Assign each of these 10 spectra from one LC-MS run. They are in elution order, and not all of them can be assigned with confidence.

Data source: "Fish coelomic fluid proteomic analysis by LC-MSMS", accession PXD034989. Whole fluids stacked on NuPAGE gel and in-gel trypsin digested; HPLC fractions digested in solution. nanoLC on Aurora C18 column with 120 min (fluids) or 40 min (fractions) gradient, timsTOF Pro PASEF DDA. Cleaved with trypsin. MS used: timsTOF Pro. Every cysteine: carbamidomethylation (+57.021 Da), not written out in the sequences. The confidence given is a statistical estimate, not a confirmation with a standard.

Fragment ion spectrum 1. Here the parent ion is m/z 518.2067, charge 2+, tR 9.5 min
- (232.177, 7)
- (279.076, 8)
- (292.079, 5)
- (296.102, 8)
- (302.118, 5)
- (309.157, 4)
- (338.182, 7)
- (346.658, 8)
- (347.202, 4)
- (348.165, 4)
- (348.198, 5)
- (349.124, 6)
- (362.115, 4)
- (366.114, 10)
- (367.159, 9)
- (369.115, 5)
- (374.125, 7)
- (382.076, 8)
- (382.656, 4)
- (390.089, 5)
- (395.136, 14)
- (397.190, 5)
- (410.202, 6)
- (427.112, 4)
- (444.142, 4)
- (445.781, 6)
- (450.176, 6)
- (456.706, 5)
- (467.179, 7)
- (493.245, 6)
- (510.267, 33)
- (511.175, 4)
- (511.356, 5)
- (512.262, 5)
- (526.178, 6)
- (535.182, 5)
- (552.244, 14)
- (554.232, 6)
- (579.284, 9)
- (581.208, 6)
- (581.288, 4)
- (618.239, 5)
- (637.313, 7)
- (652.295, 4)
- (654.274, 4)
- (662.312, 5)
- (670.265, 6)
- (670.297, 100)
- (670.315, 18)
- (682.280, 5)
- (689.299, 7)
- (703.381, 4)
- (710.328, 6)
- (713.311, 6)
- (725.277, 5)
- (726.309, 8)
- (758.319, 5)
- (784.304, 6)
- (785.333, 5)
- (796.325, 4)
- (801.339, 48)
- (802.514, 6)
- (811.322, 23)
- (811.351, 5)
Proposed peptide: SM[Oxidation]MCYATR, probable, 95%
Modified residues: oxidation on M2
Order not fixed by the main ion series: S1-M2, A6-R8
Peaks accounted for: b3-CH4SO = 302.118, y3 = 347.202, b3 = 366.114, internal CYA = 395.136, y4-NH3 = 493.245, y4 = 510.267, internal MCYA = 526.178, y5 = 670.297, y6-NH3 = 784.304, y6 = 801.339

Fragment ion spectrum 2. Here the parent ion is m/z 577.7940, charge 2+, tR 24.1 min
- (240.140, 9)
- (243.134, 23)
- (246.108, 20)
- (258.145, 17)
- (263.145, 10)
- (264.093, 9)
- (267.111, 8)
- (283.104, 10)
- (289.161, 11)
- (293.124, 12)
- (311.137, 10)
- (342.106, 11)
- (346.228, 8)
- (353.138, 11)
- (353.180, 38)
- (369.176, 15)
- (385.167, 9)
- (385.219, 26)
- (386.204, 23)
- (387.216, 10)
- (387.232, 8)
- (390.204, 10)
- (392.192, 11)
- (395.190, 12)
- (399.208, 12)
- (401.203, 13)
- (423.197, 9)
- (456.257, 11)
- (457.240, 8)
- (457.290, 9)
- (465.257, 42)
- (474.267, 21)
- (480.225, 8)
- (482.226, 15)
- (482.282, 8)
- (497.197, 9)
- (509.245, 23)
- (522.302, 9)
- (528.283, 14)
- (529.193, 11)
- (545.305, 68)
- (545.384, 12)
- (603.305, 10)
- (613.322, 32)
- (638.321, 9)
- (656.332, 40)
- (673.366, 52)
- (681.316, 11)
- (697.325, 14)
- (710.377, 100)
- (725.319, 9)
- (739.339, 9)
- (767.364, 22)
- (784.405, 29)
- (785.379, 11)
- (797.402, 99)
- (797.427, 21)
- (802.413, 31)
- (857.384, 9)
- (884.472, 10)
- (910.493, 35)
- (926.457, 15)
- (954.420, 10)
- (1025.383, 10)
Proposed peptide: [Gln->pyro-Glu]-QQLEQAAQQK, probable, 90%
Modified residues: cyclisation to pyroglutamate on the N-terminus
Order not fixed by the main ion series: Q1-L3, A7-K10
Peaks accounted for: y2-NH3 = 258.145, b3 = 353.180, y3-H2O = 385.219, y3-NH3 = 386.204, y4-H2O = 456.257, y4-NH3 = 457.240, y4 = 474.267, b4 = 482.226, y5-NH3 = 528.283, y5 = 545.305, y6-NH3 = 656.332, y6 = 673.366, b6 = 681.316, y7-H2O = 784.405, y7-NH3 = 785.379, y7 = 802.413

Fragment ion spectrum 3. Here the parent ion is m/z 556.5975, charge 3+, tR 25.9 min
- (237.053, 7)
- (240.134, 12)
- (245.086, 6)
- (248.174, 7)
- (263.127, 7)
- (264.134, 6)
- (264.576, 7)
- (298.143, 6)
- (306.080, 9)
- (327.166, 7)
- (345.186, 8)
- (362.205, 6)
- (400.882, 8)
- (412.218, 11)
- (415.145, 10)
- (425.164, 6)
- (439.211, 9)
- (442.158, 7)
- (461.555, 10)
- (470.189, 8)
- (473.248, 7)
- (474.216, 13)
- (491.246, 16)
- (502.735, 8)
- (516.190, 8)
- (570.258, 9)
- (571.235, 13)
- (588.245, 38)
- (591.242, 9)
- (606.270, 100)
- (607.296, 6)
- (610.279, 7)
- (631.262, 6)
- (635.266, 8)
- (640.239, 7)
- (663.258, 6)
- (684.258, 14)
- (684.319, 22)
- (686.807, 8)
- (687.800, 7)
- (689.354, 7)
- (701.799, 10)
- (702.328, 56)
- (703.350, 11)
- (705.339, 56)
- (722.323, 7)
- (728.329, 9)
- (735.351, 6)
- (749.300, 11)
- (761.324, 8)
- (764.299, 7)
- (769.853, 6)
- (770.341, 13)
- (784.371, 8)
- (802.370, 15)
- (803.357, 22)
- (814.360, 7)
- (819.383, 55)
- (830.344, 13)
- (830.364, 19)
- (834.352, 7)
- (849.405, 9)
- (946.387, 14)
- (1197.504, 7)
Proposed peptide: LTKEDDFNVDENTK, secure, 99%
Modified residues: none
Order not fixed by the main ion series: L1-D6, N12-K14
Peaks accounted for: y3 = 362.205, y4-NH3 = 474.216, y4 = 491.246, y5 = 606.270, b6-H2O = 684.319, b12-H2O²⁺ = 701.799, b6 = 702.328, y6 = 705.339, y7 = 819.383, b7 = 849.405

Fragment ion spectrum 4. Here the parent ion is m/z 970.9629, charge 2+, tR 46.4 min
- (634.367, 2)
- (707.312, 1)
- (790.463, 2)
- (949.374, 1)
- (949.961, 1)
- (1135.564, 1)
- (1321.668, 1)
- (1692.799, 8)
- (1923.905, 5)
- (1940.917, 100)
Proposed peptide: TFGQGESVCGERPLFEK, probable, 90%
Modified residues: only the fixed ones
Order not fixed by the main ion series: T1-F2, G3-E6, C9-K17
Peaks accounted for: b7 = 707.312, b9-NH3 = 949.374, y9 = 1135.564, y11 = 1321.668, y15 = 1692.799, precursor = 1940.917

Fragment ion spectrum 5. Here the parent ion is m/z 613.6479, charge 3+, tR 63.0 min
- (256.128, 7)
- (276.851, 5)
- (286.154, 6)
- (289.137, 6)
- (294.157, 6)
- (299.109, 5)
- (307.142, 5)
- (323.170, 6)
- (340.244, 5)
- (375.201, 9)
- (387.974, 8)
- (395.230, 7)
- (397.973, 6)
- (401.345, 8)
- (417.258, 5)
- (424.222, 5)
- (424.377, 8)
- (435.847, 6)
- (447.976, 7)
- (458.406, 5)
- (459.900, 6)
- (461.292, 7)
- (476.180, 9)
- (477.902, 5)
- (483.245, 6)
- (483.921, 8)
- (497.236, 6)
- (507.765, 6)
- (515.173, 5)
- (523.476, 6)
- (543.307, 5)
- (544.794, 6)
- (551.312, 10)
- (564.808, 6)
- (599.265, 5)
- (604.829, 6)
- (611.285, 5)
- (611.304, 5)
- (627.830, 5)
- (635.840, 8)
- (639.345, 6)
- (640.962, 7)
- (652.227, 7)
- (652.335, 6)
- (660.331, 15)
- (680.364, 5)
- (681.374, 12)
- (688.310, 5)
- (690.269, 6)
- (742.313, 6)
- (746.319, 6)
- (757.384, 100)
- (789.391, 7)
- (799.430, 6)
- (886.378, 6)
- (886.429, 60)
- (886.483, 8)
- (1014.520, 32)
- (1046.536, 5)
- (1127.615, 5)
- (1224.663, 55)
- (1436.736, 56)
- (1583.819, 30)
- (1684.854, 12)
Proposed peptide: GPTFPDPLKEPEDLQR, secure, 99%
Modified residues: none
Order not fixed by the main ion series: G1-P2, P5-D6, E12-R16
Peaks accounted for: b3 = 256.128, y2-NH3 = 286.154, y8²⁺ = 507.765, y5 = 660.331, internal PDPLKE = 680.364, y6 = 757.384, y7 = 886.429, y8 = 1014.520, y9 = 1127.615, y10 = 1224.663, y12 = 1436.736, y13 = 1583.819, y14 = 1684.854

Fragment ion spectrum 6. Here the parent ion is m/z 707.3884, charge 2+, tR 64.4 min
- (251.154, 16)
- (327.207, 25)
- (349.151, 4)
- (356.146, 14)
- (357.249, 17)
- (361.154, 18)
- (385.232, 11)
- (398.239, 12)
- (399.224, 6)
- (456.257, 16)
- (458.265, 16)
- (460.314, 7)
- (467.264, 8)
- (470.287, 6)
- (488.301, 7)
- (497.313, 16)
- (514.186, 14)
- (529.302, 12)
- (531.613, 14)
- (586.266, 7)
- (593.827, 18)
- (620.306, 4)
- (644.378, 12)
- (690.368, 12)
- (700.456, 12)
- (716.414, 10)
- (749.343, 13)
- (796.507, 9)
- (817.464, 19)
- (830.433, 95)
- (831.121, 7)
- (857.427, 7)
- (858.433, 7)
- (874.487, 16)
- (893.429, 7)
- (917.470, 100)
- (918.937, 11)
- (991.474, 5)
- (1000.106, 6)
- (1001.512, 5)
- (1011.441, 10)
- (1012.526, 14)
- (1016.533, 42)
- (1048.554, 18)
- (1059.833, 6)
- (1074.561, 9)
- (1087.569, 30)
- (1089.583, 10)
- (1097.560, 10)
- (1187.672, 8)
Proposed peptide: LNVAVSGEEINIR, secure, 99%
Modified residues: none
Order not fixed by the main ion series: L1-N2, G7-E8, E9-I10, N11-R13
Peaks accounted for: b3 = 327.207, b4 = 398.239, b5 = 497.313, y11²⁺ = 593.827, y5 = 644.378, y7 = 830.433, y8 = 917.470, b10 = 1012.526, y9 = 1016.533, y10 = 1087.569

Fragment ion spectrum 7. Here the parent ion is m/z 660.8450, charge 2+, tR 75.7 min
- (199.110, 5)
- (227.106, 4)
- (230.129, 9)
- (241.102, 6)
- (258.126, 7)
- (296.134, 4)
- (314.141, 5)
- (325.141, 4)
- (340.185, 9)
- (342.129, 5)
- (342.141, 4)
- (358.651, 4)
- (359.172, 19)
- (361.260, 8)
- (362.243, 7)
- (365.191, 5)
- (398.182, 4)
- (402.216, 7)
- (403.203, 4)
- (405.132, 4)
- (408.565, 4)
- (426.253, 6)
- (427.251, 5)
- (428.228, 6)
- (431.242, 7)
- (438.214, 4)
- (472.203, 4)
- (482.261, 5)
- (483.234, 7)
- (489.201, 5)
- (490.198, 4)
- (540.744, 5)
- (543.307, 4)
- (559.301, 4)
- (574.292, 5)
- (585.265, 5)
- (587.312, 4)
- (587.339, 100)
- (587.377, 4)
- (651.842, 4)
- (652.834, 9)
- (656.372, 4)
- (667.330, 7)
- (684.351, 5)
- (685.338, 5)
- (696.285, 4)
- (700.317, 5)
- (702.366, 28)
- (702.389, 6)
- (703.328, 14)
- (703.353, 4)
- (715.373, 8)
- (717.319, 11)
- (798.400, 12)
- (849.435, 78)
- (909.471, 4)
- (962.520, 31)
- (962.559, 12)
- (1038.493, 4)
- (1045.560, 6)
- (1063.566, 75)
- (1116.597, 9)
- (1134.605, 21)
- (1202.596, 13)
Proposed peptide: WATLFDPELTK, secure, 99%
Modified residues: none
Order not fixed by the main ion series: P7-K11
Peaks accounted for: a2 = 230.129, b2 = 258.126, internal PEL = 340.185, internal DPE = 342.129, b3 = 359.172, internal FDPE = 489.201, y5 = 587.339, precursor-H2O²⁺ = 651.842, y6-H2O = 684.351, y6-NH3 = 685.338, y6 = 702.366, y7 = 849.435, y8 = 962.520, y9-H2O = 1045.560, y9 = 1063.566, y10-H2O = 1116.597, y10 = 1134.605

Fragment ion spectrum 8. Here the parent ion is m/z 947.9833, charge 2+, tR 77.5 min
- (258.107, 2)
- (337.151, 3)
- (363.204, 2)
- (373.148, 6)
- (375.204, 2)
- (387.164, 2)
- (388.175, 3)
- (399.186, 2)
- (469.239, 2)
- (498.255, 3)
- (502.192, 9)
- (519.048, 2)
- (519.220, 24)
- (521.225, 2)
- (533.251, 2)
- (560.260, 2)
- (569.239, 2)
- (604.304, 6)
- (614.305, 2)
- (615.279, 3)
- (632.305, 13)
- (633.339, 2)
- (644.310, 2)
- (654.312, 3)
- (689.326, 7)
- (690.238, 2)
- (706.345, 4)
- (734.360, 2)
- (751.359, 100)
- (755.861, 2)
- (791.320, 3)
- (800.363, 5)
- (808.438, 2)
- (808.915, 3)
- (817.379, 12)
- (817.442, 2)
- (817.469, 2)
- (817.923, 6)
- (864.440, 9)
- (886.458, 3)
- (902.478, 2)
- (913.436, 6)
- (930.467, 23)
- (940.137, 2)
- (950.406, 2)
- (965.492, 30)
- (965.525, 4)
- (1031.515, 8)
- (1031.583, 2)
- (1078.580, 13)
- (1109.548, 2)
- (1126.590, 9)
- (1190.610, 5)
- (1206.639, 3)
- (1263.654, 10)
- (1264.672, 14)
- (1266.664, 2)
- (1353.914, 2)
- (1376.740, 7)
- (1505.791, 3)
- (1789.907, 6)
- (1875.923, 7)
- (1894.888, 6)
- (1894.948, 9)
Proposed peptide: NFQELGQITIPADSFSK, secure, 99%
Modified residues: none
Order not fixed by the main ion series: N1-Q3, A12-K17
Peaks accounted for: internal QE = 258.107, y3-H2O = 363.204, b3-NH3 = 373.148, b4-NH3 = 502.192, b4 = 519.220, a5 = 604.304, b5-NH3 = 615.279, b5 = 632.305, y6 = 654.312, b6 = 689.326, y7 = 751.359, b7-NH3 = 800.363, y15-NH3²⁺ = 808.915, b7 = 817.379, y8 = 864.440, a8 = 902.478, b8-NH3 = 913.436, b8 = 930.467, y9 = 965.492, b9 = 1031.515, y10 = 1078.580, b10-H2O = 1126.590, y11 = 1206.639, y12 = 1263.654, y13 = 1376.740, y14 = 1505.791, precursor = 1894.948

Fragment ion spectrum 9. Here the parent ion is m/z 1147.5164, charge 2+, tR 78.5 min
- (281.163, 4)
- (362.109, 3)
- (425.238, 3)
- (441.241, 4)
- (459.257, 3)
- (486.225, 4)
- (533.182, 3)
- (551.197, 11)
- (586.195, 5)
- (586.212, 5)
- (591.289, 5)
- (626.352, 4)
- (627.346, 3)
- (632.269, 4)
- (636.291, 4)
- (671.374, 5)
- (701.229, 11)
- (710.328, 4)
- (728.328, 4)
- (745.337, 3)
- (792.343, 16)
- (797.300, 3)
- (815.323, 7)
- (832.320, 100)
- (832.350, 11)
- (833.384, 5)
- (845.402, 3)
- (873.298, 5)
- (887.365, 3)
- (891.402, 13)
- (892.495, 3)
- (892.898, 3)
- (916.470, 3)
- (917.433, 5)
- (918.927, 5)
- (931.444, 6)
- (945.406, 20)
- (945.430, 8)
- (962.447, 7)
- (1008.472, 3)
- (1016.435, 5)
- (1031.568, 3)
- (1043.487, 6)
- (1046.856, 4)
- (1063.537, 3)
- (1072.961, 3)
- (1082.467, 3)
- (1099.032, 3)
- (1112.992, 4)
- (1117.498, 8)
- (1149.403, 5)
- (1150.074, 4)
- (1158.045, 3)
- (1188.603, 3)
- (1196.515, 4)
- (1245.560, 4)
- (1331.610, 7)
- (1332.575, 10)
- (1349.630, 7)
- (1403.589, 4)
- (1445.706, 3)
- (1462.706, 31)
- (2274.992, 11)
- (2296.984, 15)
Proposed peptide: YEEELQVASQTALPDEEDDL, probable, 90%
Modified residues: none
Order not fixed by the main ion series: Y1-E4, L5-Q6, P14-L20
Peaks accounted for: b4-H2O = 533.182, b4 = 551.197, internal PDEED = 586.195, internal PDEEDD = 701.229, b6 = 792.343, y7 = 832.320, b7 = 891.402, y8 = 945.406, b8-NH3 = 945.430, b8 = 962.447, y9 = 1016.435, y10 = 1117.498, y11 = 1245.560, b12-H2O = 1331.610, y12 = 1332.575, b12 = 1349.630, b13-NH3 = 1445.706, b13 = 1462.706

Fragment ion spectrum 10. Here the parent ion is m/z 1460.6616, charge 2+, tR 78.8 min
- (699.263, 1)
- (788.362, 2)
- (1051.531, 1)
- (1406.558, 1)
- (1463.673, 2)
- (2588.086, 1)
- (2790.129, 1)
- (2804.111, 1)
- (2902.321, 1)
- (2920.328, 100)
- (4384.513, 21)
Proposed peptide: SSISGYLETIPDPQQESWNPCTEPGK, uncertain, 60%
Peaks accounted for: y7 = 788.362, b10 = 1051.531, precursor = 2920.328